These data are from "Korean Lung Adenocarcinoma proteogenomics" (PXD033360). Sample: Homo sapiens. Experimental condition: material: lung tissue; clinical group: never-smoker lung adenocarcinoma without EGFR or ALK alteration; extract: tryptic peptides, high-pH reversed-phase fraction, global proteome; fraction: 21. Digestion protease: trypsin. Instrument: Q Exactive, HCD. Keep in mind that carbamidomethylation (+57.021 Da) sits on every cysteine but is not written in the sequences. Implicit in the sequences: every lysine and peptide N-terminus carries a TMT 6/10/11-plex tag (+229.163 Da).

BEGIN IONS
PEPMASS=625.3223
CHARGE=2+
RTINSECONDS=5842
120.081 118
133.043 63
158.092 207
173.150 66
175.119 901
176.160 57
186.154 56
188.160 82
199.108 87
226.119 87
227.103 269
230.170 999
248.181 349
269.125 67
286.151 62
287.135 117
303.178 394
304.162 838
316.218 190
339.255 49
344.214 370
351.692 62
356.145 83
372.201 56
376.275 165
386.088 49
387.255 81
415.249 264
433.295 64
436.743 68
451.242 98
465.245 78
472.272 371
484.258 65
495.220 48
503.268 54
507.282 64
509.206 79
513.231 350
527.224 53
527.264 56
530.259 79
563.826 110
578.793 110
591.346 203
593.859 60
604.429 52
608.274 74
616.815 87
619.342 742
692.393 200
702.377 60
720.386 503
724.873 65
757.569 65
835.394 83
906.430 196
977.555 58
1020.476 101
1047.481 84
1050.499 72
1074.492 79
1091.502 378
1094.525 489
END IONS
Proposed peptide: NAGFTPQ[Deamidated]ER (prob. 0.98)
Elemental formula: C51[13C]4H85N14[15N]O18
Calculated mass: 1248.6302 Da
Precursor error: -0.1 ppm
Matched intensity: 64%
Bond coverage: 7 of 8
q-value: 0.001
Stretches of unproven order: P6-Q7
Ions assigned: {"120.081": "Imm-F", "158.092": "y(1)-NH3", "175.119": "y(1)", "199.108": "internal-TP", "227.103": "internal-PQ[Deamidated]", "230.170": "cleaved tag", "286.151": "y(2)-H2O", "287.135": "y(2)-NH3", "304.162": "y(2)", "316.218": "a(1)", "344.214": "b(1)", "356.145": "internal-PQ[Deamidated]E", "387.255": "a(2)", "415.249": "b(2)", "472.272": "b(3)", "513.231": "y(4)-NH3", "530.259": "y(4)", "591.346": "a(4)", "616.815": "parent-NH3^2", "619.342": "b(4)", "692.393": "a(5)", "702.377": "b(5)-H2O", "720.386": "b(5)", "835.394": "y(7)", "906.430": "y(8)"}